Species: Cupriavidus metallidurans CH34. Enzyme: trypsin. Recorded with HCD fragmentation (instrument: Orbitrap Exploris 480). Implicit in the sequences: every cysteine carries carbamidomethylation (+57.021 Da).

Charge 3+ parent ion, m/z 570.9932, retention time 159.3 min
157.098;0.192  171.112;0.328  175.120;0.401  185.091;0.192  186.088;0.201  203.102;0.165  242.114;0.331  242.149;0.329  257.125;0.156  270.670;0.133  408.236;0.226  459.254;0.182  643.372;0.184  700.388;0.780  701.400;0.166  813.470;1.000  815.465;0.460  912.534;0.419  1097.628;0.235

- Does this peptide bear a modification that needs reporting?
  No reportable modification.

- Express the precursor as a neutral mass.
  Mass (neutral) 1709.958 Da, computed as (m/z − 1.00728) × 3.

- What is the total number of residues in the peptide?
  17 residues long.

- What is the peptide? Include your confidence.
  TTGLAVANAVLGALFHR
Probability correct: 0.99

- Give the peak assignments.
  [(175.120, "y1+"), (459.254, "y3+"), (643.372, "y5+"), (700.388, "y6+"), (813.470, "y7+"), (912.534, "y8+"), (1097.628, "y10+"), (203.102, "b2+"), (185.091, "b2-H2O+"), (242.114, "b3-H2O+"), (171.112, "internal-GL"), (186.088, "internal-AN"), (242.149, "internal-GLA"), (257.125, "internal-ANA")]

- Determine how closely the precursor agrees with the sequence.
  Theoretical m/z = 570.9932, thus error = 0.0 ppm.

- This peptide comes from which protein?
  CoA-transferase (Rmet_5362, Q1LCA5), residues 182 to 198.

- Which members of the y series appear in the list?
  y1, y3, y5, y6, y7, y8 and y10.

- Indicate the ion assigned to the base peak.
  The peak at m/z 813.470 is y7+: the last 7 residues (LGALFHR), charge 1+.